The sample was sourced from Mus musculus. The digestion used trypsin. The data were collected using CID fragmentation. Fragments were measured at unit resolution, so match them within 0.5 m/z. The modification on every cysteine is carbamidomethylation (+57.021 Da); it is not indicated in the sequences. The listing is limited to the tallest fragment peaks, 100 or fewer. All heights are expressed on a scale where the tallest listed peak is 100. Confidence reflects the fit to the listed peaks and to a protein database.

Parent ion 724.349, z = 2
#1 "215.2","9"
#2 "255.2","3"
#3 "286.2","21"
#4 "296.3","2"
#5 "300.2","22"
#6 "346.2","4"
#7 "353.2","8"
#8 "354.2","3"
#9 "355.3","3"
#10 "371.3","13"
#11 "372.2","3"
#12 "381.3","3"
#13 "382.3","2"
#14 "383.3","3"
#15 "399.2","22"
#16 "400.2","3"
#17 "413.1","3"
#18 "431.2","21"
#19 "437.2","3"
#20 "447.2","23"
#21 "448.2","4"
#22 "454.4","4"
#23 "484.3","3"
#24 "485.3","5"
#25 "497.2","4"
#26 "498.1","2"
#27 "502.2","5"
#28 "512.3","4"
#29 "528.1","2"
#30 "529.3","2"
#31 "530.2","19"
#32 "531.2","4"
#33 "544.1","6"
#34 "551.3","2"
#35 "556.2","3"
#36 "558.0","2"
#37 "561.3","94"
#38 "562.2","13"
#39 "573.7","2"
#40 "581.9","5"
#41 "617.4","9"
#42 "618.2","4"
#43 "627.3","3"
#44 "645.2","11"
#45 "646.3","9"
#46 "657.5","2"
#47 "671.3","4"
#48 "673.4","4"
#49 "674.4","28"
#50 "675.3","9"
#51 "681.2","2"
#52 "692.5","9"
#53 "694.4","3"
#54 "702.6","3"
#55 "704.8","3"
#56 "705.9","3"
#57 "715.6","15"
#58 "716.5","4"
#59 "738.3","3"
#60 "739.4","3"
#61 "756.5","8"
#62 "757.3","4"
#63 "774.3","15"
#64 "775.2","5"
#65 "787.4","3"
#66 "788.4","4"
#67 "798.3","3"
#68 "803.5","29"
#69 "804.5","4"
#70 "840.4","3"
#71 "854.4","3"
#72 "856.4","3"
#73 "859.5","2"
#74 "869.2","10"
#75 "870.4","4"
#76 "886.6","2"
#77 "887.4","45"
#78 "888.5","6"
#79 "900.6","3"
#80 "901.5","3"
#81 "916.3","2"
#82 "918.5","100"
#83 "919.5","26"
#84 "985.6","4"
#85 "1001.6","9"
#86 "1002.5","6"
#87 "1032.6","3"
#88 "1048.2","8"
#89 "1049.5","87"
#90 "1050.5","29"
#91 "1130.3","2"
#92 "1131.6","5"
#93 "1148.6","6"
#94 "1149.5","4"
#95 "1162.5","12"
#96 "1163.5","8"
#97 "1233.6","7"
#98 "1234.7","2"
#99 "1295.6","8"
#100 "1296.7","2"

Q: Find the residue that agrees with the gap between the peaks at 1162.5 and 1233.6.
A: The gap equals 71.1 and corresponds to alanine (A), which has a residue mass of 71.0.

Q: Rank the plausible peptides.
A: VDALMDEINFM(+15.99)K(+6.02) [99%]

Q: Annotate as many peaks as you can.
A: b(2) = 215.2, b(3) = 286.2, y(2) = 300.2, a(4) = 371.3, b(4)-H2O = 381.3, b(4) = 399.2, b(4) isotope = 400.2, y(3) = 447.2, y(3) isotope = 448.2, a(5) = 502.2, b(5)-H2O = 512.3, b(5) = 530.2, b(5) isotope = 531.2, y(4) = 561.3, y(4) isotope = 562.2, y(10)++ or a(6) = 617.4, b(6)-H2O = 627.3, b(6) = 645.2, y(5) = 674.4, y(5) isotope = 675.3, parent-H2O++ = 715.6, b(7) = 774.3, b(7) isotope = 775.2, y(6) = 803.5, y(6) isotope = 804.5, b(8) = 887.4, b(8) isotope = 888.5, y(7) = 918.5, y(7) isotope = 919.5, b(9) = 1001.6, b(9) isotope = 1002.5, y(8) = 1049.5, y(8) isotope = 1050.5, b(10)-NH3 = 1131.6, b(10) = 1148.6, b(10) isotope = 1149.5, y(9) = 1162.5, y(9) isotope = 1163.5, y(10) = 1233.6, y(10) isotope = 1234.7, b(11) = 1295.6, b(11) isotope = 1296.7

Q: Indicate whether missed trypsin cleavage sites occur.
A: None.

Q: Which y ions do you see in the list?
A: y2, y3, y4, y5, y6, y7, y8, y9 and y10.